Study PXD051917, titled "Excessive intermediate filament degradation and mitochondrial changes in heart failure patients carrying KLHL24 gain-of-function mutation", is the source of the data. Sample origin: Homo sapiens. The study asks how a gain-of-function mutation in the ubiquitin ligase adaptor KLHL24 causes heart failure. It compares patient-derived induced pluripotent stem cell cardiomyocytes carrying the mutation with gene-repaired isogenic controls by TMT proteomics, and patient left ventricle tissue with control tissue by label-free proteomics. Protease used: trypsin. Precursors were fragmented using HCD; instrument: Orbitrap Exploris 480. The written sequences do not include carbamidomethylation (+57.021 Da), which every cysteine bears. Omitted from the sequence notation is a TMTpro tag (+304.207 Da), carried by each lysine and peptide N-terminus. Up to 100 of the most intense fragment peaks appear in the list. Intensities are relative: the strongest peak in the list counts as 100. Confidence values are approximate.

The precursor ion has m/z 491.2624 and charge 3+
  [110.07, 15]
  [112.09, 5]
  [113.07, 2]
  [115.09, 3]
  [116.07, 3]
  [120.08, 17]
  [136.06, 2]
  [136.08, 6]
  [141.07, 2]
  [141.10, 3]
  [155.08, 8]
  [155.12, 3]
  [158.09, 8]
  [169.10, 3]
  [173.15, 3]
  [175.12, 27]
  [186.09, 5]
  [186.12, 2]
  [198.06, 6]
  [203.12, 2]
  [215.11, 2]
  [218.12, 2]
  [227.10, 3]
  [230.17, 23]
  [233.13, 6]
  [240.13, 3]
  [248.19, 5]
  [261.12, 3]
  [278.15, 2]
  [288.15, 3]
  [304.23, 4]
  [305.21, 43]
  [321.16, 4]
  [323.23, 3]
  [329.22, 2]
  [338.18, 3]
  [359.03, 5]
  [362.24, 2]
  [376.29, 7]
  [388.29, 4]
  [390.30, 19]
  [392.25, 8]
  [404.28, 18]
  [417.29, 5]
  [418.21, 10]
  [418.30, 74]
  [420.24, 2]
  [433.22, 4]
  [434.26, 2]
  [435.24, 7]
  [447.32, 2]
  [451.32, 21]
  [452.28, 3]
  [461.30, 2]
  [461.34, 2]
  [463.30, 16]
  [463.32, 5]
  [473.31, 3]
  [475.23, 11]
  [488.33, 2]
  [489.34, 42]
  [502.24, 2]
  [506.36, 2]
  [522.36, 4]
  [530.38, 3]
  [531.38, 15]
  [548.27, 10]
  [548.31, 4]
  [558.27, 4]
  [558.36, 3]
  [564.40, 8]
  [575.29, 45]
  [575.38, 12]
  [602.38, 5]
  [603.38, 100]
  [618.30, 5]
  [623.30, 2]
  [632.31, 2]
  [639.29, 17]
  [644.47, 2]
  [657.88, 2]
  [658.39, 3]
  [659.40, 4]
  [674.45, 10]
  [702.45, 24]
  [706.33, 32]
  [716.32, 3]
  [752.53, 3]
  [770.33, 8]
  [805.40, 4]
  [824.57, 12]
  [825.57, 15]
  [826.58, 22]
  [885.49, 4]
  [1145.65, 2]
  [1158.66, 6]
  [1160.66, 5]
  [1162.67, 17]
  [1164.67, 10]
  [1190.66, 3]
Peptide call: LANVMM[Oxidation]GPYR (confidence 0.80); LANVM[Oxidation]MGPYR (confidence 0.20)
The doubt is over which residue is modified.
Interpreted peaks (best match):
  112.09 immonium R-NH3
  136.08 immonium Y
  158.09 y1-NH3
  175.12 y1
  218.12 y3 2+
  305.21 cleaved tag
  321.16 y2-NH3
  338.18 y2
  390.30 a1
  418.21 y3-NH3
  418.30 b1
  435.24 y3
  461.34 a2
  475.23 y4-NH3
  489.34 b2
  575.29 y5-CH4SO
  575.38 a3
  603.38 b3
  639.29 y5
  674.45 a4
  702.45 b4
  706.33 y6-CH4SO
  770.33 y6
  805.40 y7-CH4SO